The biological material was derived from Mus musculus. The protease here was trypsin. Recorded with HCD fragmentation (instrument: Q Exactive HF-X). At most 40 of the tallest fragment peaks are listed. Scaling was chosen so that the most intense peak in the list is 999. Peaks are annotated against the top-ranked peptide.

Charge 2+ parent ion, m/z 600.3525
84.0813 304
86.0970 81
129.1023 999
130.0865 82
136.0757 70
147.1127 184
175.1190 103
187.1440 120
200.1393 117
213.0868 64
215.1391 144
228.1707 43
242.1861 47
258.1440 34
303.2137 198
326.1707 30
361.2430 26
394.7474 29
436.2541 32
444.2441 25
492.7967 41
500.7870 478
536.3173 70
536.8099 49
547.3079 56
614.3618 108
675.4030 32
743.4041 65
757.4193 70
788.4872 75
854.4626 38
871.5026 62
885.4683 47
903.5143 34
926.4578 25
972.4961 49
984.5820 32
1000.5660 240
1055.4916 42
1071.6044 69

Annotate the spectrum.
84.08: imm. K-NH3
86.10: imm. L/I
129.10: y1-H2O
130.09: y1-NH3
147.11: y1
200.14: b2
242.19: y2-H2O
326.17: int(PDL)
361.24: y3
394.75: y7^2+
500.79: y9^2+
547.31: y5
675.40: y6
788.49: y7
903.51: y8
1000.57: y9
1071.60: y10

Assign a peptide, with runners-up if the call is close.
KAPDLKGETLK (99%)

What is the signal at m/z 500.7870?
m/z 500.7870 = y9^2+; the last 9 residues (PDLKGETLK), charge 2+.

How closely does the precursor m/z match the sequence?
m/z calculated: 600.3533. Resulting error: -1.4 ppm.